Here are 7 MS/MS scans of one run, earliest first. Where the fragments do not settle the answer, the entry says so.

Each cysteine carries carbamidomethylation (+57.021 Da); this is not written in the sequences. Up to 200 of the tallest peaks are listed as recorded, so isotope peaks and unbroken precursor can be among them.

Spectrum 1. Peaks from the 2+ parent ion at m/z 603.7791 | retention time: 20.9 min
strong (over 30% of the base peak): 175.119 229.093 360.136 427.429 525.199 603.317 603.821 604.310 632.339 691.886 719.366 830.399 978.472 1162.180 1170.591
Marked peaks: 632.339 y6, 719.366 y7, 978.472 y9, 229.093 b2, 360.136 b3, 830.399 y8-NH3
Rank 1: NNMQSGVNNTK
Confidence in the match: 0.90
Could also be: n/a
PTMs: none
Elemental formula: C46H79N17O19S
Protein: NADH dehydrogenase [ubiquinone] iron-sulfur protein 4, mitochondrial (NDUFS4, O43181)

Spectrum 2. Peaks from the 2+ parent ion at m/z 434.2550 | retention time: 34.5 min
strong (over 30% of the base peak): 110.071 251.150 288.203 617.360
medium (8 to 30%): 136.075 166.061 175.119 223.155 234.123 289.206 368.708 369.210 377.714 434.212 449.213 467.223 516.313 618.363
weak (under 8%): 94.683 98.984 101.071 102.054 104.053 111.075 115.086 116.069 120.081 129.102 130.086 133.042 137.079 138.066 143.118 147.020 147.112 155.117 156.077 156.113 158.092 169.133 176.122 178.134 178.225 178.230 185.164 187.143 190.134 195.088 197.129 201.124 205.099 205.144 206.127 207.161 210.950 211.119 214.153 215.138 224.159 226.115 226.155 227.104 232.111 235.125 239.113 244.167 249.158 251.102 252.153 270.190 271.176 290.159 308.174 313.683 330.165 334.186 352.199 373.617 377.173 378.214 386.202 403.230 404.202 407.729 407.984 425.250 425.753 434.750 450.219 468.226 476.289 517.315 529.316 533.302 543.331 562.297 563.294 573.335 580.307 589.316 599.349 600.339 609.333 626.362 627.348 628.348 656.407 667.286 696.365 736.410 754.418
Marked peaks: 175.119 y1, 288.203 y2, 403.230 y3, 516.313 y4, 617.360 y5, 754.418 y6, 377.714 y6(2+), 251.150 b2, 352.199 b3, 580.307 b5, 158.092 y1-NH3, 270.190 y2-H2O, 271.176 y2-NH3, 386.202 y3-NH3, 599.349 y5-H2O, 600.339 y5-NH3, 736.410 y6-H2O, 368.708 y6-H2O(2+), 334.186 b3-H2O, 562.297 b5-H2O, 223.155 a2, 425.250 precursor-H2O(2+), 187.143 int TL-CO, 197.129 int TL-H2O, 211.119 int HT-CO, 215.138 int TL, 239.113 int HT, 330.165 int TLD, 467.223 int HTLD, 110.071 immonium H, 111.075 immonium H isotope, 176.122 y1 isotope, 224.159 a2 isotope, 252.153 b2 isotope, 289.206 y2 isotope, 369.210 y6-H2O(2+) isotope, 378.214 y6(2+) isotope, 425.753 precursor-H2O(2+) isotope, 468.226 int HTLD isotope, 517.315 y4 isotope, 618.363 y5 isotope
Rank 1: LHTLDLR
Confidence in the match: 0.99
Could also be: n/a
PTMs: none
Elemental formula: C38H66N12O11

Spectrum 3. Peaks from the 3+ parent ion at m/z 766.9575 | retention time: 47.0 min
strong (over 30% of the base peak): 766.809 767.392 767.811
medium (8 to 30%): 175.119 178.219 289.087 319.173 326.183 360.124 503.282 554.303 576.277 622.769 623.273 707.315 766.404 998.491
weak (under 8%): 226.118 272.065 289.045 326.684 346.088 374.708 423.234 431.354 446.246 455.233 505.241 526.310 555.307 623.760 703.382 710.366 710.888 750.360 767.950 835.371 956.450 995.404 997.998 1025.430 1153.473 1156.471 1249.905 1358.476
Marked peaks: 175.119 y1, 319.173 y3, 505.241 y5, 576.277 y6, 707.315 y7, 835.371 y8, 995.404 y9, 1153.473 y11
Rank 1: QCSGYCENFGTCQMAADGSR
Confidence in the match: 0.90
Could also be: n/a
PTMs: only the fixed ones
Elemental formula: C89H135N29O35S4
Protein: Prolow-density lipoprotein receptor-related protein 1 (LRP1, Q07954)

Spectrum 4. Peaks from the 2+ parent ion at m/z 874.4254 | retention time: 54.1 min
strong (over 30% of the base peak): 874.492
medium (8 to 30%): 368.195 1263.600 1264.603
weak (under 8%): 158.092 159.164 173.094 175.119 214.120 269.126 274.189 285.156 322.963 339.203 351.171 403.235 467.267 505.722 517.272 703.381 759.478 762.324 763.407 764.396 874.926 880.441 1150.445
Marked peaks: 403.235 y4, 517.272 y5, 703.381 y7, 1263.600 y12, 214.120 b2, 285.156 b3, 368.195 b4-H2O, 467.267 b5-H2O, 173.094 int AT, 1264.603 y12 isotope
Rank 1: VNATVPSNMMSVNGQAK
Confidence in the match: 0.90
Could also be: n/a
PTMs: none
Elemental formula: C71H122N22O25S2
Protein: Golgi resident protein GCP60 (ACBD3, Q9H3P7)

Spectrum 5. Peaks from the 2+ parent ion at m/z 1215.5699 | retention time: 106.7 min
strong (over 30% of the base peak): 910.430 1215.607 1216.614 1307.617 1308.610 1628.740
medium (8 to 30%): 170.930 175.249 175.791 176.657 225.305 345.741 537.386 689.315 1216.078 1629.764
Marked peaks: 910.430 y8, 1307.617 y11, 1628.740 y14, 689.315 b6, 1308.610 y11 isotope
Rank 1: IEDPYAISFSPWNPSVHDEAR
Confidence in the match: 0.60
Could also be: n/a

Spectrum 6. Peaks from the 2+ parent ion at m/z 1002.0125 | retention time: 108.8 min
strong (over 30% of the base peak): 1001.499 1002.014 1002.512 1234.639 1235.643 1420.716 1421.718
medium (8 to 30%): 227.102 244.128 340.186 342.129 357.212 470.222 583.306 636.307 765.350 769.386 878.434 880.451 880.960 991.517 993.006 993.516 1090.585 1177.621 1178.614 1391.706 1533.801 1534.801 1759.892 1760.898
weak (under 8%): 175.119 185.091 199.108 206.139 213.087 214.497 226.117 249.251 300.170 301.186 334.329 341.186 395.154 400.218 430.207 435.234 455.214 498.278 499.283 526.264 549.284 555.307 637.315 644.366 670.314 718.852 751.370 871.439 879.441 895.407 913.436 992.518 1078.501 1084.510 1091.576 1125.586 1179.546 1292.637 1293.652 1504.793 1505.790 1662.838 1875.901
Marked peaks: 175.119 y1, 435.234 y3, 636.307 y5, 765.350 y6, 878.434 y7, 991.517 y8, 1090.585 y9, 1177.621 y10, 1234.639 y11, 1420.716 y12, 1533.801 y13, 1662.838 y14, 1759.892 y15, 880.451 y15(2+), 244.128 b2, 470.222 b4, 583.306 b5, 769.386 b6, 913.436 b8, 1125.586 b10, 871.439 y15-H2O(2+), 226.117 b2-H2O, 227.102 b2-NH3, 751.370 b6-H2O, 993.006 precursor-H2O(2+), 1002.014 precursor(2+), 185.091 int DP-CO, 213.087 int DP, 300.170 int LW, 340.186 int PEL, 342.129 int DPE, 357.212 int GSVL, 430.207 int WGSV, 455.214 int DPEL, 526.264 int PELW, 670.314 int PELWGS, 341.186 int PEL isotope, 637.315 y5 isotope, 879.441 y7 isotope, 880.960 y15(2+) isotope, 992.518 y8 isotope, 993.516 precursor-H2O(2+) isotope, 1002.512 precursor(2+) isotope, 1235.643 y11 isotope, 1421.718 y12 isotope, 1534.801 y13 isotope, 1760.898 y15 isotope
Rank 1: KDPELWGSVLLESNPYR
Confidence in the match: 0.98
Could also be: n/a
PTMs: none
Elemental formula: C91H139N23O28
Protein: Clathrin heavy chain 1 (CLTC, Q00610)

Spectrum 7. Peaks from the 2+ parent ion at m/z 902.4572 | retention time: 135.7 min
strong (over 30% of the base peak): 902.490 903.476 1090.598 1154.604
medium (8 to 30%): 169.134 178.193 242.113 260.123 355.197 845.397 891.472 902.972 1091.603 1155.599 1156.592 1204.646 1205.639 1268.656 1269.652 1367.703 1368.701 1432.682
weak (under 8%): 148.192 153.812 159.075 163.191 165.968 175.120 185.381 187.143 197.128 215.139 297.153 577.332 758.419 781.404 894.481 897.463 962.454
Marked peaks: 175.120 y1, 845.397 y6, 1154.604 y9, 1268.656 y10, 159.075 b2, 260.123 b3, 781.404 y6-CH4SO, 894.481 y7-CH4SO, 1090.598 y9-CH4SO, 1367.703 y11-CH4SO, 242.113 b3-H2O, 355.197 b4-H2O, 1204.646 b11-NH3, 169.134 int PV-CO, 187.143 int TI-CO, 197.128 int PV, 215.139 int TI, 1091.603 y9-CH4SO isotope, 1155.599 y9 isotope, 1156.592 y9 2nd isotope, 1205.639 b11-NH3 isotope, 1269.652 y10 isotope, 1368.701 y11-CH4SO isotope
Rank 1: SATIYNPVIYVFM(ox)NR
Confidence in the match: 0.90
Could also be: n/a
PTMs: oxidation on M13
Elemental formula: C83H126N20O23S

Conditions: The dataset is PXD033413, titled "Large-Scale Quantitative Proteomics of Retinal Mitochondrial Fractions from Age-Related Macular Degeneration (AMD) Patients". Sample source (organism): Homo sapiens. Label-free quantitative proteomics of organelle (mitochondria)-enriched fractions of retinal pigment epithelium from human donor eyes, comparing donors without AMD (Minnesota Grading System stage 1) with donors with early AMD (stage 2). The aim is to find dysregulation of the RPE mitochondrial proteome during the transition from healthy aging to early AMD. Sample details: material: retinal pigment epithelium, organelle-enriched fraction; clinical group: early AMD (Minnesota Grading System stage 2). Digest: trypsin. Measurements were performed with Orbitrap Fusion Lumos as the instrument.